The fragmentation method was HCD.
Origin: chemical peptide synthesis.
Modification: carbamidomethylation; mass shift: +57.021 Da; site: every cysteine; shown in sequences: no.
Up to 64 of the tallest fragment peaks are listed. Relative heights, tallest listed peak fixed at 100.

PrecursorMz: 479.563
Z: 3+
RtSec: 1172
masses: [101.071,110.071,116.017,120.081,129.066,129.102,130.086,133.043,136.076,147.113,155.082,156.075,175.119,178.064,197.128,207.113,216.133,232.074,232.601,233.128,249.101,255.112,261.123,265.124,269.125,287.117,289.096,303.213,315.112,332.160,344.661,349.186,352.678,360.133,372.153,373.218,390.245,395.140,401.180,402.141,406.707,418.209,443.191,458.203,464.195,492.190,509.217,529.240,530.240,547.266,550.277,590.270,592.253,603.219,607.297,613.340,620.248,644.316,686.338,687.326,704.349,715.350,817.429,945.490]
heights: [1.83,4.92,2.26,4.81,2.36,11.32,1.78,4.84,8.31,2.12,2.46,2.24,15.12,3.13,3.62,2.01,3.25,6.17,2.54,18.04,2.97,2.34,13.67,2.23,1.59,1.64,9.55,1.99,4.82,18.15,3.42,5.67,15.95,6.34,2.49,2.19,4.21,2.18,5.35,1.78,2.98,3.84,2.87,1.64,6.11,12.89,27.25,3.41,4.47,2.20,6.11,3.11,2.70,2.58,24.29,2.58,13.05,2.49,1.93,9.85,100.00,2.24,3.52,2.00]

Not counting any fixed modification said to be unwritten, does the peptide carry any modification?
No, none to report.

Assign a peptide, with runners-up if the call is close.
PYACQIPGCSKR (confident, 99%)

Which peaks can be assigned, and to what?
175.12	y1
303.21	y2
390.25	y3
550.28	y4
607.30	y5
704.35	y6
352.68	y6(2+)
817.43	y7
945.49	y8
261.12	b2
332.16	b3
492.19	b4
620.25	b5
373.22	y3-17
590.27	y5-17
686.34	y6-18
687.33	y6-17
603.22	b5-17
233.13	a2
464.20	a4
592.25	a5
155.08	int(PG)
216.13	int(SK)
232.07	int(AC)
289.10	int(CQ)
315.11	int(PGC)
360.13	int(ACQ)
395.14	int(YAC)
402.14	int(PGCS)
530.24	int(PGCSK)
101.07	imm. Q
133.04	imm. C(cam)
136.08	imm. Y